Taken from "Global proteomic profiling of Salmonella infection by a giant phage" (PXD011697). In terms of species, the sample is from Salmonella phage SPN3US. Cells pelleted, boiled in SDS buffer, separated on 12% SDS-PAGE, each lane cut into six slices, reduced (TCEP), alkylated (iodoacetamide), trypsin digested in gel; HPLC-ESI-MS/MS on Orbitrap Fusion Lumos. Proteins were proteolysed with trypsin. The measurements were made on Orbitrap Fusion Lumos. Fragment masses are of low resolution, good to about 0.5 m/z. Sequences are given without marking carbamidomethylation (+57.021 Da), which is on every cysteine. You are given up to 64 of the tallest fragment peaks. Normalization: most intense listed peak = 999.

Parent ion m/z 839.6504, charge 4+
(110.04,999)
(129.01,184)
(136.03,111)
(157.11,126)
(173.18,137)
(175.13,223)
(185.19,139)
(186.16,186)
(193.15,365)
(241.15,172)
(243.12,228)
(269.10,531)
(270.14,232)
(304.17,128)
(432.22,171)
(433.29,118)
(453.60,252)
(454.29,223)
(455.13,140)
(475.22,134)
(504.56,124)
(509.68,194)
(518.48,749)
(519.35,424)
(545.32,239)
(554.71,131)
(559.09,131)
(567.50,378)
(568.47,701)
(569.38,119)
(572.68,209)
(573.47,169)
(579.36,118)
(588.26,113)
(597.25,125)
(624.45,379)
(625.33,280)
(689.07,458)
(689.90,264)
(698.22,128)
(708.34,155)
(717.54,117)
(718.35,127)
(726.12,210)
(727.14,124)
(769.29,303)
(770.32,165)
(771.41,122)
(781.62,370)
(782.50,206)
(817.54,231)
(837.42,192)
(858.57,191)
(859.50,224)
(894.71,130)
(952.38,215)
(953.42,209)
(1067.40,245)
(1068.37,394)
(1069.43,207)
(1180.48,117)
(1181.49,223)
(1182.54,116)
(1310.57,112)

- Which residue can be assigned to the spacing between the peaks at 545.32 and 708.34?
  The peaks are 163.02 apart, matching tyrosine (Y) with residue mass 163.06.

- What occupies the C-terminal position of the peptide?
  Arginine, symbol R.

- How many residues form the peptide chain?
  Peptide length = 30 residues.

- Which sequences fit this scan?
  1. HMTADAAAHEVIEGQATALEELDDEYLKER (99%)

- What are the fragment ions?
  m/z 110.04: H immonium
m/z 136.03: Y immonium
m/z 157.11: y1-H2O
m/z 175.13: y1
m/z 241.15: a2
m/z 269.10: b2
m/z 304.17: y2
m/z 432.22: y3
m/z 453.60: b9^2
m/z 518.48: b10^2
m/z 545.32: y4
m/z 624.45: b12^2
m/z 689.07: b13^2
m/z 698.22: b7
m/z 708.34: y5
m/z 717.54: b14^2
m/z 769.29: b8
m/z 770.32: b8 13C
m/z 781.62: b15^2
m/z 837.42: y6
m/z 858.57: b17-H2O^2
m/z 952.38: y7
m/z 1067.40: y8
m/z 1180.48: y9

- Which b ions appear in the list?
  b2, b7, b8, b9, b10, b12, b13, b14 and b15.